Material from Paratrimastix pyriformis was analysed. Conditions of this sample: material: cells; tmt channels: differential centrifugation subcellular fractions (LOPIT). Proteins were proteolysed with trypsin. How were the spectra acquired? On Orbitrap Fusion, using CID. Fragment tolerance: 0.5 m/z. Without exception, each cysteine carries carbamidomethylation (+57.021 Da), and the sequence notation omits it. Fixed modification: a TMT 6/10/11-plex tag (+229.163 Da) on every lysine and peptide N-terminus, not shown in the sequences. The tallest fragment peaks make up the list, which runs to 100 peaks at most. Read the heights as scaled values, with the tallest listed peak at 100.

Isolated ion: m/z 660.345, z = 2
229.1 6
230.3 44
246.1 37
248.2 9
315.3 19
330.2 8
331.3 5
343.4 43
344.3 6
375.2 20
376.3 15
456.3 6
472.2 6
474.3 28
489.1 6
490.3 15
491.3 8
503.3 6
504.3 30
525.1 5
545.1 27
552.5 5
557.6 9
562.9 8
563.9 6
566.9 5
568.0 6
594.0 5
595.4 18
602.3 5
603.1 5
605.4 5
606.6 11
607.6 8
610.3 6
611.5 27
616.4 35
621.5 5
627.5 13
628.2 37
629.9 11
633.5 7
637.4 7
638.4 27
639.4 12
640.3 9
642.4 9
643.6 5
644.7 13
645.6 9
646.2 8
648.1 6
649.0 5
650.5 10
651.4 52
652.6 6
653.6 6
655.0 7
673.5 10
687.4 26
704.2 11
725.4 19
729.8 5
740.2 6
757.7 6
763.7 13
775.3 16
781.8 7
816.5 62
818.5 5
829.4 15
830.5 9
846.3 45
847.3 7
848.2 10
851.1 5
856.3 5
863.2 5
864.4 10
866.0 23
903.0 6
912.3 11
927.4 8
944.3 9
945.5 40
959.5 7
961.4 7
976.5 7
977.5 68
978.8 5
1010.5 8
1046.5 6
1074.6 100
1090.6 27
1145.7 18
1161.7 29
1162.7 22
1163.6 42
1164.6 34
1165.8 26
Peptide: LMAAAEEEAR, 0.99
Modifications: only the fixed ones; Calculated monoisotopic mass: 1318.6754 Da; Share of listed intensity explained: 45%; Cleavages seen: 9 of 9; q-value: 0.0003; Protein match: Choline-binding surface protein A (PAPYR_7693, A0ABQ8UF18)
Annotation:
b8 1074.6
y9 977.5
b6 816.5
precursor-H2O^2+ 651.4
y8 846.3
b1 343.4
b7 945.5
y2 246.1
b4 616.4
y4 504.3
b2 474.3
b5 687.4
y3 375.2
a1 315.3
b9 1145.7
y7 775.3
y8-NH3 829.4
y6 704.2
y8-NH3 M+1 830.5
b7-H2O 927.4
y9-H2O 959.5
y8 M+1 847.3
y2-NH3 229.1
b2-H2O 456.3